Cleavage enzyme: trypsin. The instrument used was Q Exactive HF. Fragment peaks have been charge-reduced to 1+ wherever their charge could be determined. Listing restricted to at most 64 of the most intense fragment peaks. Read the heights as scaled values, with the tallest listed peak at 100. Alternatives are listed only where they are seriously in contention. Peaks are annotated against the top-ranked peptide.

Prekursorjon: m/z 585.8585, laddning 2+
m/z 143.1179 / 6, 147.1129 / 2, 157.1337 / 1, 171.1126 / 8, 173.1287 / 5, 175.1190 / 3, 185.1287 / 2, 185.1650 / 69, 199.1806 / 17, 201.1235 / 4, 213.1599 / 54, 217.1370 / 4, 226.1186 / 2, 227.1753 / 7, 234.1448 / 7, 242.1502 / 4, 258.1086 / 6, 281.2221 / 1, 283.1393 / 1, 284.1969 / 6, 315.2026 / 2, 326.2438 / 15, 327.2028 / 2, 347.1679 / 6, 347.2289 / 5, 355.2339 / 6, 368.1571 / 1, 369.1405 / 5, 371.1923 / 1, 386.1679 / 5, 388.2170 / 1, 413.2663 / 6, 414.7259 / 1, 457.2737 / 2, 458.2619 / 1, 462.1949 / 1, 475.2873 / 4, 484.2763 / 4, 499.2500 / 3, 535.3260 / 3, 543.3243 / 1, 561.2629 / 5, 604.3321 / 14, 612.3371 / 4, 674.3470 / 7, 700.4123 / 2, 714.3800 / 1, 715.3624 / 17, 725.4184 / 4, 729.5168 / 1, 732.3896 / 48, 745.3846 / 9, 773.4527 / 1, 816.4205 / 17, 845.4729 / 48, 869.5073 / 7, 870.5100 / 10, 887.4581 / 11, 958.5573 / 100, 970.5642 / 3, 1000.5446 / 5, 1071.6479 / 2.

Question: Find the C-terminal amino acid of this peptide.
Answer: The residue is lysine (K).

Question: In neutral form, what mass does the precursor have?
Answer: 1169.702 Da, where the mass equals 2 times (m/z − 1.00728).

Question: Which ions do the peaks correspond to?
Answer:
147.1129  y1 +K
234.1448  y2 +S
347.2289  y3 +L
475.2873  y4 +Q
604.3321  y5 +E
732.3896  y6 +Q
845.4729  y7 +I
958.5573  y8 +L
1071.6479  y9 +I
213.1599  b2 +VI
326.2438  b3 +L
457.2737  y4-H2O
458.2619  y4-NH3
714.3800  y6-H2O
715.3624  y6-NH3
414.7259  y7-NH3++
185.1650  a2
173.1287  int LS-CO
199.1806  int IL-CO
201.1235  int LS
227.1753  int IL
242.1502  int IQ
258.1086  int QE
355.2339  int LIQ
368.1571  int QEQ-H2O
371.1923  int IQE
386.1679  int QEQ
484.2763  int LIQE
499.2500  int IQEQ

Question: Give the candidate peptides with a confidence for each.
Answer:
- VILIQEQLSK: 0.99

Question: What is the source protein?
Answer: DNA-directed RNA polymerase III subunit RPC2 (Polr3b, P59470), residues 177 to 186.